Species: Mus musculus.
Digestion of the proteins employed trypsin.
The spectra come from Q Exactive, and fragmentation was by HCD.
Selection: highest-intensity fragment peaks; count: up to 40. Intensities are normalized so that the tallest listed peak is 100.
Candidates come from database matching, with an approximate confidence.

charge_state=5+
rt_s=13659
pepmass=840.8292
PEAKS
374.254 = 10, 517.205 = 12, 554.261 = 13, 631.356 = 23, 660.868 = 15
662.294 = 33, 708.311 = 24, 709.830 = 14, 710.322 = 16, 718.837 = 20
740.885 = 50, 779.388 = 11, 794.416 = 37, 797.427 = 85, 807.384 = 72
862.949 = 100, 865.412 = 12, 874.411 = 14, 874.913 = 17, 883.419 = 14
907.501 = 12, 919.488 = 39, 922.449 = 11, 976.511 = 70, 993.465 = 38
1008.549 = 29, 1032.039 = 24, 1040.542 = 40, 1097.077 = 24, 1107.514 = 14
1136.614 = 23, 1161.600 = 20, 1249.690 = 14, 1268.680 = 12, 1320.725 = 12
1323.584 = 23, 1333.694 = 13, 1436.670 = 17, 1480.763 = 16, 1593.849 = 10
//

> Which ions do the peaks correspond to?
  374.254 y3
  631.356 y6
  794.416 y7
  907.501 y8
  1008.549 y9
  1136.614 y10
  1249.690 y11
  1320.725 y12
  660.868 y12²⁺
  1480.763 y13
  740.885 y13²⁺
  1593.849 y14
  797.427 y14²⁺
  862.949 y15²⁺
  919.488 y16²⁺
  976.511 y17²⁺
  1040.542 y18²⁺
  1097.077 y19²⁺
  1161.600 y20²⁺
  1268.680 y22²⁺
  708.311 b6
  807.384 b7
  993.465 b8
  1107.514 b9
  554.261 b9²⁺
  1323.584 b11
  662.294 b11²⁺
  1436.670 b12
  718.837 b12²⁺
  883.419 b15²⁺
  1032.039 y18-NH3²⁺
  709.830 b12-H2O²⁺
  710.322 b12-NH3²⁺
  874.411 b15-H2O²⁺
  874.913 b15-NH3²⁺
  779.388 a7
  517.205 internal WNTD

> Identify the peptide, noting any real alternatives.
TFDRGMVWNTDLVETLELQNLMLC[+57.0215]ALQTIYGAEARK
Confidence: 99%